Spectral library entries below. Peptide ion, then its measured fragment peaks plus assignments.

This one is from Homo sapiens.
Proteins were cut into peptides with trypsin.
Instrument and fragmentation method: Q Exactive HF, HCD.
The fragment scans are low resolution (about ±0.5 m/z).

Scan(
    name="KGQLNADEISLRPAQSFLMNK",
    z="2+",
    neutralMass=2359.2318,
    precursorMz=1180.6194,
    ions={
    129.09: (100.0, "y1-H2O"),
    155.23: 31.8,
    169.23: 37.7,
    175.21: 73.4,
    186.21: (70.3, "b2"),
    203.03: 37.9,
    226.21: 38.6,
    244.18: 82.7,
    261.18: (84.4, "y2"),
    296.22: (31.8, "b3-H2O"),
    297.17: (84.2, "b3-NH3"),
    299.24: 40.8,
    314.25: (55.9, "b3"),
    339.12: 60.5,
    356.38: 32.6,
    357.27: 54.6,
    366.35: 32.6,
    392.40: 53.3,
    399.24: 62.7,
    410.17: 46.7,
    411.28: 37.8,
    427.33: (59.1, "b4"),
    487.30: (32.1, "y4-H2O"),
    505.32: (45.0, "y4"),
    513.39: (28.9, "a5"),
    524.37: 61.1,
    525.32: 35.5,
    531.24: 38.5,
    595.86: 30.1,
    598.57: 34.1,
    612.13: 58.9,
    613.20: 32.5,
    628.30: 59.8,
    644.41: 33.7,
    672.18: 38.7,
    707.70: 33.3,
    711.58: 37.3,
    727.38: (72.4, "b7"),
    759.61: 35.1,
    791.37: 30.0,
    824.84: 29.2,
    874.80: 33.4,
    914.45: 31.2,
    919.91: 44.3,
    985.01: 33.2,
    995.28: 30.0,
    1000.60: 35.7,
    1035.45: (44.8, "y9"),
    1043.63: 31.3,
    1098.67: 44.1,
    1108.07: 43.9,
    1130.66: 29.5,
    1162.93: 45.6,
    1172.61: 29.7,
    1190.49: 29.5,
    1191.61: (40.0, "y10"),
    1201.60: 30.8,
    1277.53: 44.2,
    1278.49: 32.0,
    1287.76: 30.5,
    1315.67: 56.3,
    1374.79: 33.2,
    1390.81: 49.9,
    1391.71: (86.4, "y12")
}
)
Est. probability: 99%

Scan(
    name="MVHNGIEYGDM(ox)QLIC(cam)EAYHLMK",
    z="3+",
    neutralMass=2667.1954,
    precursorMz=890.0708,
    ions={
    136.13: (79.0, "immonium Y"),
    147.12: (34.0, "y1"),
    159.08: 52.2,
    175.15: 44.3,
    203.12: (36.1, "a2"),
    251.19: 66.7,
    252.20: 37.7,
    290.08: 30.4,
    320.08: 30.2,
    336.22: 57.0,
    337.12: 30.4,
    361.13: 50.7,
    368.11: (99.0, "b3"),
    382.25: 28.5,
    391.31: (51.5, "y3"),
    407.20: 33.9,
    414.22: 42.1,
    480.36: 44.7,
    482.20: (34.7, "b4"),
    483.33: 31.4,
    485.30: 36.9,
    528.25: (53.3, "y4"),
    539.26: (36.1, "b5"),
    540.19: 35.6,
    544.31: 43.9,
    549.54: 31.3,
    551.15: 40.8,
    559.08: 30.6,
    608.58: 34.4,
    614.31: 38.0,
    624.22: 55.7,
    633.17: 50.1,
    643.30: 29.2,
    652.31: (52.6, "b6"),
    653.35: 51.6,
    661.16: 66.5,
    662.24: 31.4,
    691.31: (37.3, "y5"),
    714.41: 28.4,
    746.30: 34.2,
    762.39: (32.7, "y6"),
    764.38: 35.0,
    774.36: 100.0,
    781.31: (80.9, "b7"),
    782.29: 64.3,
    783.35: 37.1,
    845.32: 29.4,
    859.44: 29.6,
    868.81: 70.0,
    881.99: 31.3,
    886.36: 29.0,
    887.32: 65.7,
    935.38: 30.8,
    944.20: 38.2,
    945.35: 51.2,
    1003.46: 60.4,
    1051.46: (52.7, "y8"),
    1067.45: 34.7,
    1116.47: (96.3, "b10"),
    1117.43: (83.0, "b10+i"),
    1118.44: 54.4,
    1164.50: (38.5, "y9"),
    1165.45: (32.2, "y9+i"),
    1378.60: 55.4
}
)
Est. probability: 99%

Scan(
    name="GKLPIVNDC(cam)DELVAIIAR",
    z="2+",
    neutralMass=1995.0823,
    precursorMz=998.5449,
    ions={
    120.33: 12.0,
    129.15: 43.3,
    130.20: 9.7,
    169.11: (10.6, "b2-NH3"),
    175.15: (32.0, "y1"),
    183.16: 100.0,
    185.15: 16.8,
    186.15: (55.9, "b2"),
    197.21: 11.7,
    201.24: 16.3,
    211.17: 92.1,
    212.18: 12.3,
    234.12: 11.4,
    243.19: 10.3,
    246.20: (14.2, "y2"),
    260.15: 11.3,
    270.25: 22.5,
    276.11: 9.8,
    281.17: (55.8, "b3-H2O"),
    282.20: 19.8,
    283.22: 10.9,
    299.17: (36.5, "b3"),
    310.24: 23.2,
    311.24: 10.1,
    314.19: 12.4,
    324.22: 12.2,
    339.25: 11.0,
    342.18: (9.5, "y3-NH3"),
    353.21: 9.4,
    356.14: 10.7,
    359.20: (29.0, "y3"),
    367.24: 13.4,
    390.18: 12.6,
    396.32: (12.6, "b4"),
    397.29: 9.2,
    405.23: 9.1,
    424.15: 12.2,
    472.28: (21.0, "y4"),
    539.32: 15.6,
    543.35: (40.8, "y5"),
    544.32: (11.4, "y5+i"),
    617.28: 9.8,
    633.32: 10.1,
    642.41: (21.6, "y6"),
    643.33: (10.2, "y6+i"),
    755.49: (30.7, "y7"),
    756.53: (9.7, "y7+i"),
    841.30: 15.4,
    884.58: (57.2, "y8"),
    885.54: (20.9, "y8+i"),
    1100.54: 21.0,
    1131.62: 9.1,
    1159.56: (60.2, "y10"),
    1160.54: (36.0, "y10+i"),
    1274.59: (49.9, "y11"),
    1275.58: (29.1, "y11+i"),
    1371.64: (18.0, "y12-NH3"),
    1372.59: (9.5, "y12-NH3+i"),
    1388.62: (85.8, "y12"),
    1389.59: (65.5, "y12+i"),
    1487.68: (40.4, "y13"),
    1488.69: (37.2, "y13+i"),
    1697.81: (9.7, "y15"),
    1698.85: (11.4, "y15+i")
}
)
Est. probability: 99%